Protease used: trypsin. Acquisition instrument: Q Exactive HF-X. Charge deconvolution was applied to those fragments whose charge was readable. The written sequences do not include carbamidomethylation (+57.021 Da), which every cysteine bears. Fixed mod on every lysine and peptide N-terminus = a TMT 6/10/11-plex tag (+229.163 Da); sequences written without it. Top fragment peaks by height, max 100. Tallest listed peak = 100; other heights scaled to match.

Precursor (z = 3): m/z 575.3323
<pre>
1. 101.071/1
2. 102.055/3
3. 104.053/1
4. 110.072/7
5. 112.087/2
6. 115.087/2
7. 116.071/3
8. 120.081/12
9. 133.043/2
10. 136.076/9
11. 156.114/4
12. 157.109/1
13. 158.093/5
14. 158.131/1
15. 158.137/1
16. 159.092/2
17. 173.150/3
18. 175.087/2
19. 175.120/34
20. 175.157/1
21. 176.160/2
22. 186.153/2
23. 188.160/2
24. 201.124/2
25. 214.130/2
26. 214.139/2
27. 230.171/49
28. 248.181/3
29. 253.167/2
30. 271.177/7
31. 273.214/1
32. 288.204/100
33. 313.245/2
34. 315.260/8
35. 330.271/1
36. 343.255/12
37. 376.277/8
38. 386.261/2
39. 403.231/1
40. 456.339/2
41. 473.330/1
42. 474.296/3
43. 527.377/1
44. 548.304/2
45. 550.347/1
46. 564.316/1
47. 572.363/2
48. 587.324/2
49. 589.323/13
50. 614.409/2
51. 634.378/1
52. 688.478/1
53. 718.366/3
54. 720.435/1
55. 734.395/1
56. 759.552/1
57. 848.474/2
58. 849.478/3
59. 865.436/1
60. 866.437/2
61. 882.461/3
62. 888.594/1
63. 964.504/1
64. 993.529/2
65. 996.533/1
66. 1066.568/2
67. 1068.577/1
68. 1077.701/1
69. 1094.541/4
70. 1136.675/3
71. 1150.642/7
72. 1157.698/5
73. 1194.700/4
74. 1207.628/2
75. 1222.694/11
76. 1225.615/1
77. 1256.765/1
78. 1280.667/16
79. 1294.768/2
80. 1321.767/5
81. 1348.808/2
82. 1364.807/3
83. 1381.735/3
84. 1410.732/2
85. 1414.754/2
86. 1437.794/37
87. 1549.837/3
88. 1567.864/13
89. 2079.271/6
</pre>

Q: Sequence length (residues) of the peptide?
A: Number of residues: 10.

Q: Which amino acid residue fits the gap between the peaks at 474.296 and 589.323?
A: The difference is 115.027, which corresponds to aspartate (D), residue mass 115.027.

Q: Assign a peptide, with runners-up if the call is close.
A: IMDEFKVDIR [very high]

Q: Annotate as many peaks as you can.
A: Imm-E (102.06), Imm-M (104.05), Imm-R-NH3 (112.09), Imm-F (120.08), y1-H2O (157.11), y1-NH3 (158.09), y1 (175.12), tag ion (230.17), y2-NH3 (271.18), y2 (288.20), a1 (315.26), b1 (343.26), y3 (403.23), b2 (474.30), internal-KVD (572.36), b3 (589.32), internal-EFK (634.38), b4 (718.37), b5 (865.44), a6 (1194.70), b6 (1222.69), b7 (1321.77), y9 (1381.74)

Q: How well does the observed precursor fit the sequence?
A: That is an error of +0.4 ppm, since the calculated m/z is 575.3321.

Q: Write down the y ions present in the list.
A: y1, y2, y3 and y9.